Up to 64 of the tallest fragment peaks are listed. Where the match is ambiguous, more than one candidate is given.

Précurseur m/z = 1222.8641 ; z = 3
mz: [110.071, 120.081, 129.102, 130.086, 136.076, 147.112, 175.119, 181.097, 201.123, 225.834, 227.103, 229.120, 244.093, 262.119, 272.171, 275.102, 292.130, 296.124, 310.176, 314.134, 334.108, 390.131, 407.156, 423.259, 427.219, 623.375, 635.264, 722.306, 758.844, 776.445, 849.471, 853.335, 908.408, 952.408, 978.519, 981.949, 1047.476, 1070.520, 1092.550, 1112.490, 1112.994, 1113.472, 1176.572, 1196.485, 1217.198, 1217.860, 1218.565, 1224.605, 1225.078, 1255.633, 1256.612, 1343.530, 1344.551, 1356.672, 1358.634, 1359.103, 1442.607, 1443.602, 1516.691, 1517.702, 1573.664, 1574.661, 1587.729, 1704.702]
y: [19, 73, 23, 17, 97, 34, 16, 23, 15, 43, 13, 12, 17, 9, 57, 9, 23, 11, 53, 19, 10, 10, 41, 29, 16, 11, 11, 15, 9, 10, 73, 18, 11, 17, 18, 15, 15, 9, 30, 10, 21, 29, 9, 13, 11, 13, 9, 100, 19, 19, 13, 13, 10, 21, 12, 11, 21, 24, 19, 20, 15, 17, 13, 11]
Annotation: 147.112 [y1], 310.176 [y2], 423.259 [y3], 623.375 [y5], 849.471 [y7], 978.519 [y8], 1092.550 [y9], 1255.633 [y10], 1356.672 [y11], 1516.691 [y12], 758.844 [y12^2], 1587.729 [y13], 908.408 [y15^2], 981.949 [y16^2], 1047.476 [y17^2], 1112.994 [y18^2], 292.130 [b2], 407.156 [b3], 635.264 [b5], 722.306 [b6], 853.335 [b7], 952.408 [b8], 1196.485 [b10], 1343.530 [b11], 1442.607 [b12], 1573.664 [b13], 1704.702 [b14], 129.102 [y1-H2O], 130.086 [y1-NH3], 275.102 [b2-NH3], 390.131 [b3-NH3], 1217.198 [prec-NH3^3], 201.123 [int. SL], 227.103 [int. EP], 229.120 [int. DI], 244.093 [int. QD], 262.119 [int. FN], 296.124 [int. PES-H2O], 314.134 [int. PES], 334.108 [int. DSM], 427.219 [int. PESL], 120.081 [imm. F], 136.076 [imm. Y], 1443.602 [b12 13C], 1517.702 [y12 13C], 1574.661 [b13 13C]
Rank 1: YQDIDSMVEDFVMMFNNAC(+57.02)TYNEPESLIYK (confidence 99%)
Elemental formula: C161H236N36O54S4
Monoisotopic mass: 3665.5710 Da
Matched intensity: 71%
Protein's organism: Homo sapiens
Precursor neutral mass: 3665.570 Da

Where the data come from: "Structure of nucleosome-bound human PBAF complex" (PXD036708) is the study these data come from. The sample was taken from Homo sapiens. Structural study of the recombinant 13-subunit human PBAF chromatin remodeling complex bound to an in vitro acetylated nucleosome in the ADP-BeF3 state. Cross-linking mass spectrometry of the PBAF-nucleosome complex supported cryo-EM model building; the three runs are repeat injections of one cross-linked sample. Protease: trypsin. The fragmentation method was HCD, and the measurements were made on Q Exactive.